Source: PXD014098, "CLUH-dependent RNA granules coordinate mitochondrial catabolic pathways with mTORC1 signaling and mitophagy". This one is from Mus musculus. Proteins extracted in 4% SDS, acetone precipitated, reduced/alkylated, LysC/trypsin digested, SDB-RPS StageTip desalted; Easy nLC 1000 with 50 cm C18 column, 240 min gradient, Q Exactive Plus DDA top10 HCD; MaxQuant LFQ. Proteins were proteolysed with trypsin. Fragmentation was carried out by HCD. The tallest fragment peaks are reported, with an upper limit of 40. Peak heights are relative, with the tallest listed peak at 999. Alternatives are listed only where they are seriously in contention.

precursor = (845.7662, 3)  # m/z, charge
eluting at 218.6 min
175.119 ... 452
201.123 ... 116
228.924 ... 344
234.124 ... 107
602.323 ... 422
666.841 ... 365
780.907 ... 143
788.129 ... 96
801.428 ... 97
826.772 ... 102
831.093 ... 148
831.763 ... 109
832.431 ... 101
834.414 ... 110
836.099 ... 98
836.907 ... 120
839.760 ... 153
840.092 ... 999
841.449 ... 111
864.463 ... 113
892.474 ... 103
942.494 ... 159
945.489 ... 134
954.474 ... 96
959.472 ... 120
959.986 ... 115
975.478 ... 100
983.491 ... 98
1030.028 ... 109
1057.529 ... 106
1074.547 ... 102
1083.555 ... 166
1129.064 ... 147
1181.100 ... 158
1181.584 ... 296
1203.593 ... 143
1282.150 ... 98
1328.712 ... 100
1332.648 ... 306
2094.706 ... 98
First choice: NFSLRIDEVEEMLTNNRIWR, probable, 90%
Monoisotopic mass: 2534.2700 Da
Cleavages seen: 6 of 19
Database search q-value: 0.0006
Species: Mus musculus
Precursor neutral mass: 2534.277 Da
Stretches of unproven order: N1-R5, I6-E8, M12-W19
Explained peaks: 175.119 y1 +R, 602.323 y9++, 666.841 y10++ +E, 780.907 y12++ +VE, 959.472 y15++ +IDE, 975.478 b8, 1074.547 b9 +V, 1203.593 b10 +E, 1332.648 b11 +E, 1181.100 b19++, 841.449 y6-NH3, 942.494 y7-NH3, 836.907 y13-NH3++, 1129.064 y18-NH3++, 1057.529 b9-NH3, 234.124 a2, 839.760 p-H2O+++, 840.092 p-NH3+++, 201.123 internal-SL